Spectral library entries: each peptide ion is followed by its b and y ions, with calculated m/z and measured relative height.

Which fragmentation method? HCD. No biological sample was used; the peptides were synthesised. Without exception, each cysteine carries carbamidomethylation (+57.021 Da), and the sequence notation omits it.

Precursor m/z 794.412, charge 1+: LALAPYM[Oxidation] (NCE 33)
x=166.05; h=2099; assignment=y1
x=185.13; h=800; assignment=b2
x=298.21; h=1700; assignment=b3
x=329.12; h=1100; assignment=y2
x=369.25; h=500; assignment=b4
x=426.17; h=9999; assignment=y3
x=466.30; h=300; assignment=b5
x=497.21; h=1500; assignment=y4

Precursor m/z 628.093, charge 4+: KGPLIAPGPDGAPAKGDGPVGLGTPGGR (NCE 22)
x=193.61; h=1500; assignment=y4^2
x=244.13; h=500; assignment=y5^2
x=289.16; h=200; assignment=y3
x=329.19; h=1000; assignment=y7^2
x=357.70; h=900; assignment=y8^2
x=386.21; h=6401; assignment=y4
x=396.26; h=200; assignment=b4
x=455.76; h=200; assignment=y10^2
x=473.77; h=600; assignment=b10^2
x=479.26; h=1100; assignment=y16^3
x=487.26; h=1999; assignment=y5
x=502.28; h=3100; assignment=b11^2
x=509.34; h=1899; assignment=b5
x=533.95; h=400; assignment=b18^3
x=537.80; h=6401; assignment=b12^2
x=544.28; h=9999; assignment=y6
x=566.31; h=1000; assignment=b19^3
x=580.38; h=2500; assignment=b6
x=592.64; h=1400; assignment=y20^3
x=599.33; h=900; assignment=b20^3
x=618.34; h=2500; assignment=b21^3
x=644.00; h=1800; assignment=y22^3
x=656.03; h=800; assignment=b22^3
x=657.37; h=800; assignment=y7
x=667.68; h=1000; assignment=y23^3
x=675.04; h=700; assignment=b23^3
x=708.72; h=800; assignment=b24^3
x=714.39; h=2900; assignment=y8
x=718.39; h=6298; assignment=y16^2
x=734.46; h=1400; assignment=b8
x=753.90; h=300; assignment=y17^2
x=771.92; h=200; assignment=b17^2
x=782.42; h=800; assignment=y18^2
x=800.43; h=3000; assignment=b18^2
x=813.46; h=200; assignment=y9
x=839.93; h=500; assignment=y19^2
x=898.49; h=2300; assignment=b20^2
x=916.97; h=100; assignment=y21^2
x=927.00; h=5097; assignment=b21^2
x=946.54; h=300; assignment=b10
x=983.54; h=300; assignment=b22^2
x=1003.56; h=300; assignment=b11
x=1012.05; h=300; assignment=b23^2
x=1062.58; h=300; assignment=b24^2
x=1074.59; h=1000; assignment=b12

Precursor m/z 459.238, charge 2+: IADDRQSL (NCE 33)
x=132.10; h=400; assignment=y1
x=185.13; h=1500; assignment=b2
x=219.13; h=300; assignment=y2
x=503.29; h=1200; assignment=y4
x=571.28; h=200; assignment=b5
x=618.32; h=3899; assignment=y5
x=699.34; h=200; assignment=b6
x=733.35; h=7699; assignment=y6
x=786.37; h=700; assignment=b7
x=804.38; h=9999; assignment=y7

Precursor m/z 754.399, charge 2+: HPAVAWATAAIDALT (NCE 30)
x=120.07; h=200; assignment=y1
x=233.15; h=1300; assignment=y2
x=235.12; h=1300; assignment=b2
x=306.16; h=200; assignment=b3
x=367.19; h=200; assignment=b7^2
x=405.22; h=500; assignment=b4
x=417.72; h=1200; assignment=b8^2
x=453.24; h=5297; assignment=b9^2
x=476.26; h=600; assignment=b5
x=488.75; h=9999; assignment=b10^2
x=545.30; h=2700; assignment=b11^2
x=602.81; h=800; assignment=b12^2
x=638.33; h=400; assignment=b13^2
x=662.34; h=1100; assignment=b6
x=733.38; h=1800; assignment=b7
x=834.43; h=1400; assignment=b8
x=905.46; h=2300; assignment=b9
x=976.50; h=6000; assignment=b10
x=1089.58; h=900; assignment=b11
x=1204.61; h=900; assignment=b12
x=1275.65; h=1999; assignment=b13

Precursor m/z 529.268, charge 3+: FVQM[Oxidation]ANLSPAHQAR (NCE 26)
x=175.12; h=563; assignment=y1
x=246.16; h=282; assignment=y2
x=247.14; h=3098; assignment=b2
x=256.14; h=282; assignment=y4^2
x=340.19; h=2817; assignment=y6^2
x=374.21; h=563; assignment=y3
x=375.20; h=1127; assignment=b3
x=383.70; h=2253; assignment=y7^2
x=440.24; h=845; assignment=y8^2
x=497.26; h=1549; assignment=y9^2
x=511.27; h=563; assignment=y4
x=522.24; h=282; assignment=b4
x=532.78; h=2956; assignment=y10^2
x=582.31; h=423; assignment=y5
x=606.30; h=4506; assignment=y11^2
x=606.80; h=1971; assignment=b11^2
x=670.33; h=9999; assignment=y12^2
x=670.82; h=6196; assignment=b12^2
x=679.36; h=4929; assignment=y6
x=707.32; h=704; assignment=b6
x=719.86; h=1267; assignment=y13^2
x=766.40; h=1409; assignment=y7
x=820.40; h=563; assignment=b7
x=879.48; h=704; assignment=y8
x=907.43; h=282; assignment=b8
x=1064.56; h=423; assignment=y10

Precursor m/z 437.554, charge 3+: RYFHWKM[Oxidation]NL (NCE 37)
x=132.10; h=1899; assignment=y1
x=246.14; h=300; assignment=y2
x=302.65; h=1300; assignment=b4^2
x=320.17; h=3100; assignment=b2
x=395.69; h=1000; assignment=b5^2
x=459.74; h=1400; assignment=b6^2
x=467.24; h=7997; assignment=b3
x=533.26; h=400; assignment=b7^2
x=604.30; h=9999; assignment=b4
x=790.38; h=2199; assignment=b5
x=918.47; h=1000; assignment=b6